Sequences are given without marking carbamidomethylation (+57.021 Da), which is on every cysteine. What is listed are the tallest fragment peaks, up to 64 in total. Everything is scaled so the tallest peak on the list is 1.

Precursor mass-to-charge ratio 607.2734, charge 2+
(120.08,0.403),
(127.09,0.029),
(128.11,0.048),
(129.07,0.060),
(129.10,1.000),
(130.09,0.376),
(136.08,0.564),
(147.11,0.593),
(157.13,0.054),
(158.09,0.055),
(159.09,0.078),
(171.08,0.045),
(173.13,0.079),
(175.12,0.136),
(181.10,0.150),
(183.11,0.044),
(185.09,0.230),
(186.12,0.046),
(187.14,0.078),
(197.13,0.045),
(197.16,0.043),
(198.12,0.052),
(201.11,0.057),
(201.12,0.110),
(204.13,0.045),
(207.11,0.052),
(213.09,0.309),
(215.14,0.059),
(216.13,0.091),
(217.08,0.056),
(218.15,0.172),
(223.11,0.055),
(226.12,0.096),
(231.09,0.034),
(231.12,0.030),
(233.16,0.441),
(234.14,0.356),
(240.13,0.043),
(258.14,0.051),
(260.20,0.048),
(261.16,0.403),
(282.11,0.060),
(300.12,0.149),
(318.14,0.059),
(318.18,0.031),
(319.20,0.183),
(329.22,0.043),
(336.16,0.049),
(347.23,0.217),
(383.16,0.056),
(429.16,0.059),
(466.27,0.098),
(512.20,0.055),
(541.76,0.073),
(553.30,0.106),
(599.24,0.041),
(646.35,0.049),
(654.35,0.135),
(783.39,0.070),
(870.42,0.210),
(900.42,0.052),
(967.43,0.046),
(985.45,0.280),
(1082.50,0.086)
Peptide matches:
#1 MPDSETSFTAK | confident
Chemical formula: C51H80N12O20S
Calculated monoisotopic mass: 1212.5333 Da
Intensity explained: 48%
Backbone bonds with an ion: 10 of 10
From protein: TPR domain protein (TDE_1127, Q73NM5)
Protein positions: 285-295
Peaks accounted for:
- y_1-H2O, 129.10
- y_1, 147.11
- F immonium, 120.08
- y_1-NH3, 130.09
- y_9, 985.45
- y_8, 870.42
- y_3, 319.20
- y_2, 218.15
- internal PDS, 300.12
- y_6, 654.35
- y_2-NH3, 201.12
- y_5, 553.30
- y_4, 466.27
- y_10, 1082.50
- y_10++, 541.76
- y_7, 783.39
- internal PDS-H2O, 282.11
- internal PDSE, 429.16
- a_2, 201.11
- internal TSF, 336.16
- y_9-H2O, 967.43

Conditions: The sample was obtained from Treponema denticola ATCC 35405. The proteins were cleaved with trypsin. Recorded on Q Exactive.